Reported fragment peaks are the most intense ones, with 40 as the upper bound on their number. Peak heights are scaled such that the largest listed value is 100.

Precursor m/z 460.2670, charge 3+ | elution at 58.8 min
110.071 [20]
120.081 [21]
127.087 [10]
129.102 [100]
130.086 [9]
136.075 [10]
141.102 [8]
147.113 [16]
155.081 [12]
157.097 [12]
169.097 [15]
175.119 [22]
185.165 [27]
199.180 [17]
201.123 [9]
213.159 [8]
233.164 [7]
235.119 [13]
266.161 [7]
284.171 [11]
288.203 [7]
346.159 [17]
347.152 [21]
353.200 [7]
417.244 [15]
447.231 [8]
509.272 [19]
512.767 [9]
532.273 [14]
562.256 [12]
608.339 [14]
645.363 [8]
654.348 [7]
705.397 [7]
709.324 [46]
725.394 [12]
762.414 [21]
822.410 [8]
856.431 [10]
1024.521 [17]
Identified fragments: 147.113 = y(1) +K, 284.171 = y(2) +H, 725.394 = y(6), 856.431 = y(7) +M, 1024.521 = y(9) +PA, 512.767 = y(9)++, 129.102 = y(1)-H2O, 130.086 = y(1)-NH3, 266.161 = y(2)-H2O, 199.180 = a(2), 110.071 = imm. H
First choice: ILKPAMALQEHK 0.99
Modifications: none; Molecular formula: C62H107N17O16S; Calculated monoisotopic mass: 1377.7802 Da; Precursor mass error: -0.8 ppm; Matched intensity: 36%; Taxon: Mus musculus; Observed mass: 1377.779 Da

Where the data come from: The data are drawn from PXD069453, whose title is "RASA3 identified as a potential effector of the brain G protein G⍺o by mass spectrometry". Organism: Mus musculus. The sample: material: whole brain lysate immunoprecipitate; treatment: control IgG IP; extract: gel plug in-gel tryptic digest. Peptides were generated by digestion with trypsin. Fragmentation was carried out by HCD, with Q Exactive Plus as the instrument.